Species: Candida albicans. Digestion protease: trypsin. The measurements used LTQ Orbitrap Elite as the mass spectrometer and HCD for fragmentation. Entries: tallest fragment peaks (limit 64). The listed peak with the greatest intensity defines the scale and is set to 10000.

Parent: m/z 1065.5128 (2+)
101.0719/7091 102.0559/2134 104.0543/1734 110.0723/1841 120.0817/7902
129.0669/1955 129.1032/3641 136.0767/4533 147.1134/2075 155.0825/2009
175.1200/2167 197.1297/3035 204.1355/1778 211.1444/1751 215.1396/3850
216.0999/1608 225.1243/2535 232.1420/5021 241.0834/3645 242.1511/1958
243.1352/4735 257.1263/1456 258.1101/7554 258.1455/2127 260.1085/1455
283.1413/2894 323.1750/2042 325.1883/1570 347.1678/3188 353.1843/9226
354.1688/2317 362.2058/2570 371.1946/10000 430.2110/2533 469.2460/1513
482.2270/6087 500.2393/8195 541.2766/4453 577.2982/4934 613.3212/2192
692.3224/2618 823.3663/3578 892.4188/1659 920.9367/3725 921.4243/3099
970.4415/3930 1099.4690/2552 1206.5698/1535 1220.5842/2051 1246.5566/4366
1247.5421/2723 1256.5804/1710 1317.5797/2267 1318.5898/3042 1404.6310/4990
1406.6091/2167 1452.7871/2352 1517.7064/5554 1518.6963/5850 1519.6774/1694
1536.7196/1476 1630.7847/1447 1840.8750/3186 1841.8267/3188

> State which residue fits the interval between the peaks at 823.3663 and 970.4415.
For a gap of 147.0752, the match is phenylalanine (F), with residue mass 147.0684.

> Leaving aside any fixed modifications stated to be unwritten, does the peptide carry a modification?
No, none to report.

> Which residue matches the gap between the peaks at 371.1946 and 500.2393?
The step is 129.0447; glutamate (E) has residue mass 129.0426 and matches it.

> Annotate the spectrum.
{"imm. Q": 101.0719, "a1": 102.0559, "imm. M": 104.0543, "imm. F": 120.0817, "y1-H2O": 129.1032, "y1": 147.1134, "a2": 215.1396, "int(NT)": 216.0999, "b2-H2O": 225.1243, "int(LQ)": 242.1511, "b2": 243.1352, "int(QE)": 258.1101, "y2-NH3": 258.1455, "b3-H2O": 353.1843, "b3-NH3": 354.1688, "y3": 362.2058, "b3": 371.1946, "b4-H2O": 482.2270, "b4": 500.2393, "y5": 577.2982, "b5": 613.3212, "y6": 692.3224, "y7": 823.3663, "y8": 970.4415, "y9": 1099.4690, "y10": 1246.5566, "y11": 1317.5797, "y11 iso1": 1318.5898, "y12": 1404.6310, "y13": 1517.7064, "b13-NH3": 1536.7196, "y14": 1630.7847}

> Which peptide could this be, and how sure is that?
ELQEILSAFEFMDNTSQK (99%)

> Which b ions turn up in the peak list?
b2, b3, b4 and b5.